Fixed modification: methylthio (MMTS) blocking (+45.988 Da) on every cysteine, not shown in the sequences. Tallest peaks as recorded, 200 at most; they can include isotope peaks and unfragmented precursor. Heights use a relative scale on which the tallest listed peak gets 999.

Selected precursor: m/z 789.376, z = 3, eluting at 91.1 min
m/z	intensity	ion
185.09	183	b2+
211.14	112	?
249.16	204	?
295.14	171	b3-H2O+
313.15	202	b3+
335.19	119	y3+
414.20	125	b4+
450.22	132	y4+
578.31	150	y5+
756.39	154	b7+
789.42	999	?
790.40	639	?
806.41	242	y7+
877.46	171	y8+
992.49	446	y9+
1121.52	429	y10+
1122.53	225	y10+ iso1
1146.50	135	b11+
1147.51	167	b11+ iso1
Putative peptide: PSQTTQLAGM[Oxidation]DVEDALDKDSTK
Probability: 0.99
Modifications: oxidation on M10; Chemical formula: C96H160N26O41S; Calculated monoisotopic mass: 2365.0955 Da; Share of listed intensity explained: 61%; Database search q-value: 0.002; Specificity: one end was not made by the enzyme

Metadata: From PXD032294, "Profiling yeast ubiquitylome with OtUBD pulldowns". Source organism: Saccharomyces cerevisiae. Recorded for this sample: material: whole cell lysate, affinity pulldown eluate; medium: YPD; time: mid-exponential phase. The proteins had been digested by trypsin. Mass spectrometer: Q Exactive.